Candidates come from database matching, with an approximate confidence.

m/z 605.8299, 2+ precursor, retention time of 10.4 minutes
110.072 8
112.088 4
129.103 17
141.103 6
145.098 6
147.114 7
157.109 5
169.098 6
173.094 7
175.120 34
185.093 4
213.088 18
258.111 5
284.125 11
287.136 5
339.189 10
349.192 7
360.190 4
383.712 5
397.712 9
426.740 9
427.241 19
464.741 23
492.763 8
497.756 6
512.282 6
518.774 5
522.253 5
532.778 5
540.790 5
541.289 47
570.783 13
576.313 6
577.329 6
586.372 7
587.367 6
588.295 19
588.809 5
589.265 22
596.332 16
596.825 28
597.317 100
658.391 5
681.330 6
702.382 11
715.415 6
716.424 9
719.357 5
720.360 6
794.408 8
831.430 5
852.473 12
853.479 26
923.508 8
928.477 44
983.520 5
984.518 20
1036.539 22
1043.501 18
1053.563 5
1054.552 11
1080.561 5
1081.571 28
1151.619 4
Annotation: y(1) +R at 175.120, y(6) at 658.391, y(9) +GHA at 923.508, y(10) +M at 1054.552, b(7) at 681.330, b(8) +I at 794.408, b(8)++ at 397.712, b(10) +IE at 1036.539, b(10)++ at 518.774, y(1)-H2O at 157.109, y(2)-NH3 at 287.136, precursor-H2O++ at 596.825, precursor-NH3++ at 597.317, Imm-H at 110.072, Imm-R-NH3 at 112.088
Sequence: RMGHAGAIIER 99%
Calculated monoisotopic mass: 1209.6401 Da; Share of listed intensity explained: 32%

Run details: The sample was sourced from Desulfofundulus sp. TPOSR. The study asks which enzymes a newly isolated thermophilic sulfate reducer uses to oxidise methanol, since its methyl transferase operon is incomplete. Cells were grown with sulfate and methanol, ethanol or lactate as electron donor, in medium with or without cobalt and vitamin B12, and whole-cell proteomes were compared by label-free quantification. Recorded for this sample: strain: TPOSR (DSM 110707); genome: GCF_011393055.1; material: cells; treatment: lactate (20 mM) as electron donor; time: mid-exponential phase. For digestion, trypsin was used. Run on Orbitrap Exploris 480, fragmented with HCD.